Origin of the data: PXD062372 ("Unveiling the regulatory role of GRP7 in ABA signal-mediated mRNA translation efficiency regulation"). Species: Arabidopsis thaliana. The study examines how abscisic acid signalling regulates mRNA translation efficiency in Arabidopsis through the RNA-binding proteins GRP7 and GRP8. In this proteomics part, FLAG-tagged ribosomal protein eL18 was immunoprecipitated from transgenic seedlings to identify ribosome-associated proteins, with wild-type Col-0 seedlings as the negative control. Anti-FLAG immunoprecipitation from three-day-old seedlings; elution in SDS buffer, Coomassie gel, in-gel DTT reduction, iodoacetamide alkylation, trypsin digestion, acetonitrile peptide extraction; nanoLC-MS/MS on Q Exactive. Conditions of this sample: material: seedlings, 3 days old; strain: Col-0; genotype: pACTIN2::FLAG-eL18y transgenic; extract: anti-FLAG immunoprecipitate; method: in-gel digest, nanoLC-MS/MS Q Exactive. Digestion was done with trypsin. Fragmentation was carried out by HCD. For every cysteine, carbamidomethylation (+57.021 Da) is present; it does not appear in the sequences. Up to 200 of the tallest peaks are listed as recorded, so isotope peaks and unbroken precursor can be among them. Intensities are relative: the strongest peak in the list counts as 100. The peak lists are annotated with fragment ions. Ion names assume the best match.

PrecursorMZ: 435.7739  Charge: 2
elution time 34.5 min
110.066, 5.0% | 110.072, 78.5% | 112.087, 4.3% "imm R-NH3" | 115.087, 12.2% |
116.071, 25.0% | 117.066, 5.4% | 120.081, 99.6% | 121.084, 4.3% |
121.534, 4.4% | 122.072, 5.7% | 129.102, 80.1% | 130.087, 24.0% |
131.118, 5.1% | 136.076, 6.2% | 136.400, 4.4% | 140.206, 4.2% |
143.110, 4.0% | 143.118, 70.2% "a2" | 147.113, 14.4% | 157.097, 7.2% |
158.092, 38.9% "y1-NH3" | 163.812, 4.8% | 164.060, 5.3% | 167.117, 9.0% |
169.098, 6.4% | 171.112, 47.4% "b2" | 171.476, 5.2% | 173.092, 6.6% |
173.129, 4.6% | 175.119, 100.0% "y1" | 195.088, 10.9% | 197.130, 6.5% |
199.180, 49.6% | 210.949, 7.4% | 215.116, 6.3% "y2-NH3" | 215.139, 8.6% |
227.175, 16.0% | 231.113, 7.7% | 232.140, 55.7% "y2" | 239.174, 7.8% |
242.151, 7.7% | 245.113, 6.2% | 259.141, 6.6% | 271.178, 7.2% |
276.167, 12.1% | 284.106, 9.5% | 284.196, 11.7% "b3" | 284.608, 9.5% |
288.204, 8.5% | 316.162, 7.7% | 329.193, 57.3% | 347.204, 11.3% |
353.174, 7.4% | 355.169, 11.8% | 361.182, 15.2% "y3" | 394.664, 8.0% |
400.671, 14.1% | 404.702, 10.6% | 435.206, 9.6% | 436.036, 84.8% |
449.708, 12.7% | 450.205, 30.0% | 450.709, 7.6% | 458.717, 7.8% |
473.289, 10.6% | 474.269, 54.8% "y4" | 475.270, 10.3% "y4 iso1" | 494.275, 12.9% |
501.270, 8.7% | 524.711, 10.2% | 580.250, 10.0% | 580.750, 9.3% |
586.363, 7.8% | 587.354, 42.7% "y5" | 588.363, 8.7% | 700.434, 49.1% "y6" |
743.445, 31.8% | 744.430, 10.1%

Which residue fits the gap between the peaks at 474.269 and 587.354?
Gap: 113.085 | Match: leucine or isoleucine (L/I) | Residue mass: 113.084

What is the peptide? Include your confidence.
AVILLQ[+0.9840]GR
Assignment confidence: high

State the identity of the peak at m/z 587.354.
You are looking at y5 at m/z 587.354, which corresponds to the last 5 residues (LLQGR), charge 1+.

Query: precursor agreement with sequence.
Expected m/z 435.7740; deviation -0.2 ppm.